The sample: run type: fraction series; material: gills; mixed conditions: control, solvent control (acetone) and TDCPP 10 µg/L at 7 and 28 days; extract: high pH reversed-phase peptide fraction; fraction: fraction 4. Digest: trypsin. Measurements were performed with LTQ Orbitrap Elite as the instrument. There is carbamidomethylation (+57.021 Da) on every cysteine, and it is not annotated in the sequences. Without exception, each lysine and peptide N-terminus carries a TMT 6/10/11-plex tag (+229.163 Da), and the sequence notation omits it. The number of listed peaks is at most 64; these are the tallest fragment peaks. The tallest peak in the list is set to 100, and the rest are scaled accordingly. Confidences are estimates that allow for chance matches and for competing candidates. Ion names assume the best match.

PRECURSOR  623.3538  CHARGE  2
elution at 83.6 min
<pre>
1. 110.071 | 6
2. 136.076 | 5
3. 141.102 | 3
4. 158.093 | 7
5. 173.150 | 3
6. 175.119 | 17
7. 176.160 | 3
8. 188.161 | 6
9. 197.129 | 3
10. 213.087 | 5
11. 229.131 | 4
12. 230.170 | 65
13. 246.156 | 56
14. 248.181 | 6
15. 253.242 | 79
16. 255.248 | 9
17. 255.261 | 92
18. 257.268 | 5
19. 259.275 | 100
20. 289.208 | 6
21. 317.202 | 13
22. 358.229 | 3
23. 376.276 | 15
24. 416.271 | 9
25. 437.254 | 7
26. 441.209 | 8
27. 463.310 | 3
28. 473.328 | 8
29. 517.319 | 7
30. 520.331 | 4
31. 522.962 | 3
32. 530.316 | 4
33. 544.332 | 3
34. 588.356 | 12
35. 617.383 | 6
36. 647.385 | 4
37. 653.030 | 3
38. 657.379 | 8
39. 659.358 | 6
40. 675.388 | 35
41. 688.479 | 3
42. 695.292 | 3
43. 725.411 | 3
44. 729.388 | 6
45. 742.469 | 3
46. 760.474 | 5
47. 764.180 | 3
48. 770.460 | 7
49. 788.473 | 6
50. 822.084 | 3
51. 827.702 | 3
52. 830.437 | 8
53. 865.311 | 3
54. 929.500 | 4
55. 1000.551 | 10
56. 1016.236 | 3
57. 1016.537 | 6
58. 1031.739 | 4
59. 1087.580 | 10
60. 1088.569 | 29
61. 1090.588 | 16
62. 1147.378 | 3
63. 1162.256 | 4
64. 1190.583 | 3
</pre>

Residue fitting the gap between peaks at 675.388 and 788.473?
gap=113.085; residue=leucine or isoleucine (L/I); residue mass=113.084

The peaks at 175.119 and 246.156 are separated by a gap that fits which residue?
Difference 71.037, in line with alanine (A) (residue mass 71.037).

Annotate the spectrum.
175.119 → y1
246.156 → y2
729.388 → y7
830.437 → y8
929.500 → y9
317.202 → b1
416.271 → b2
517.319 → b3
588.356 → b4
675.388 → b5
788.473 → b6
1000.551 → b8
158.093 → y1-NH3
229.131 → y2-NH3
441.209 → y4-NH3
657.379 → b5-H2O
770.460 → b6-H2O
289.208 → a1
760.474 → a6
230.170 → tag ion

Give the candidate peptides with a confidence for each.
SVTASLPDAR (almost certain)

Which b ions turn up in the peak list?
b1, b2, b3, b4, b5, b6 and b8.

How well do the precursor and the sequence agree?
m/z calculated: 623.3537. Resulting error: +0.2 ppm.

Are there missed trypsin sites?
Missed sites: 0.